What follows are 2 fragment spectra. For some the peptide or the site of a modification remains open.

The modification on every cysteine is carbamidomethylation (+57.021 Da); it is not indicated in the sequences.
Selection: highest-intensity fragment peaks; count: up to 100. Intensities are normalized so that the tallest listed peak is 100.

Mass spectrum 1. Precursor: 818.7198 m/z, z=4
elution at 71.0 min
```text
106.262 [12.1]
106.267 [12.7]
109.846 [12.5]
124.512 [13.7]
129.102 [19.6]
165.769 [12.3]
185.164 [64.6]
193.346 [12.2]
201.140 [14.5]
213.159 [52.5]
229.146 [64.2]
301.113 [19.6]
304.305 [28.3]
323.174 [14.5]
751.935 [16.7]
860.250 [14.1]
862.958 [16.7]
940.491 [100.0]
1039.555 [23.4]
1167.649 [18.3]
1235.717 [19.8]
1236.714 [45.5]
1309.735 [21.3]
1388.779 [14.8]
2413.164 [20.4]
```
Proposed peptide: VLTGTPLRPGVSIVSGNTVLAAKVPGNQAAVQR picked at isotope +1
Match confidence: low
Lower-ranked matches: VLTGTPLRPGVSIVSGN[Deamidated]TVLAAKVPGNQAAVQR - very low
Either deamidation, or the instrument picked a heavier isotope.
Assigned peaks, assuming the first:
a_2 185.164
b_2 213.159
y_9 940.491
y_10 1039.555
y_11 1167.649
y_13 1309.735

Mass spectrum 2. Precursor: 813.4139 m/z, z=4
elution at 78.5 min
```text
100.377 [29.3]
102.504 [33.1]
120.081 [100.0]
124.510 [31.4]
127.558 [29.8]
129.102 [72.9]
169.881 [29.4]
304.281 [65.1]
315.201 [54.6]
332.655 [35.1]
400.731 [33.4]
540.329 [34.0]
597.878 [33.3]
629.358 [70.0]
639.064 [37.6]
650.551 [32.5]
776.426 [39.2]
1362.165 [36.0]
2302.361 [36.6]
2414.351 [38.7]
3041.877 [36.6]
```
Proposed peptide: KIPEFEVENSPLSDVAKNTESSAFGGSLPAK picked at isotope +2
Match confidence: low
Lower-ranked matches: KIPEFEVEN[Deamidated]SPLSDVAKNTESSAFGGSLPAK picked at isotope +1 - very low
Either deamidation, or the instrument picked a heavier isotope.
Assigned peaks, assuming the first:
imm F 120.081
y_1-H2O 129.102
y_3 315.201
y_7 629.358
y_8 776.426

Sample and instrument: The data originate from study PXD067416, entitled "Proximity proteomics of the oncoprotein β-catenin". Taxon: Homo sapiens. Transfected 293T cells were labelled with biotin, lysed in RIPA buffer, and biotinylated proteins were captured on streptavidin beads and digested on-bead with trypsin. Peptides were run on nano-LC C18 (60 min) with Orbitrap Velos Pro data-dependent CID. Experimental condition: strain: HEK293T; material: cells, streptavidin pull-down of biotinylated proteins; treatment: biotin; dose: 500 µM biotin; time: 0.5 h biotin labelling; medium: DMEM with 10% fetal bovine serum. Enzymatic digestion was performed using trypsin. MS instrument: LTQ Orbitrap Velos | fragmentation: HCD.